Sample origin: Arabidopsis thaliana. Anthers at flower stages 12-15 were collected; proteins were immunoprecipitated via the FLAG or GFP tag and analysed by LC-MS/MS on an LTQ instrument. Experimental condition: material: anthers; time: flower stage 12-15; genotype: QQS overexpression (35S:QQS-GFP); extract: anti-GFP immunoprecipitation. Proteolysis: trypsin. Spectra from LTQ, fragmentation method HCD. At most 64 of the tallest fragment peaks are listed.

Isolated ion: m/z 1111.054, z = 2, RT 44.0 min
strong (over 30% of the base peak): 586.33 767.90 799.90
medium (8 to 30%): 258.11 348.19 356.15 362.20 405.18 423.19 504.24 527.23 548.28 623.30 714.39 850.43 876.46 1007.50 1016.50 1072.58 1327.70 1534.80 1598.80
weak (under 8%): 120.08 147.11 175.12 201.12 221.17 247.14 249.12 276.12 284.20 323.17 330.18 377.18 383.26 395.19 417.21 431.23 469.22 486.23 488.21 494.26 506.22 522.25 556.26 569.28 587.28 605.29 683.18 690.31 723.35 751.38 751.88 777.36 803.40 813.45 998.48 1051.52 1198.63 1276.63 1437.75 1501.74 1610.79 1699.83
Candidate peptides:
1) SSTFVTPPQGM(ox)PVSQIWSQK, 99%
PTMs: oxidation on M11
Elemental formula: C99H153N25O31S
Monoisotopic mass: 2220.0885 Da
Explained intensity: 65%
Backbone bonds with an ion: 11 of 19
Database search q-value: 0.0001
Residues the ladder does not order: S1-T3, P8-Q9, G10-M11, P12-V13, S14-I16, S18-Q19
Explained peaks: 120.08 imm(F), 147.11 y1+, 201.12 int(VT), 247.14 int(FV), 249.12 int(TF), 258.11 b3-H2O+, 276.12 b3+, 323.17 int(PPQ), 330.18 int(TFV-H2O), 348.19 int(TFV), 362.20 y3+, 395.19 a4+, 405.18 b4-H2O+, 423.19 b4+, 494.26 a5+, 504.24 b5-H2O+, 522.25 b5+, 527.23 int(PPQGM(ox)), 548.28 y4+, 605.29 b6-H2O+, 623.30 b6+, 751.38 y13++, 751.88 y13++ isotope, 767.90 y14-CH4SO++, 799.90 y14++, 850.43 y15++, 876.46 y7+, 1072.58 y9+, 1276.63 y11+, 1437.75 y13-CH4SO+, 1501.74 y13+, 1534.80 y14-CH4SO+, 1598.80 y14+, 1699.83 y15+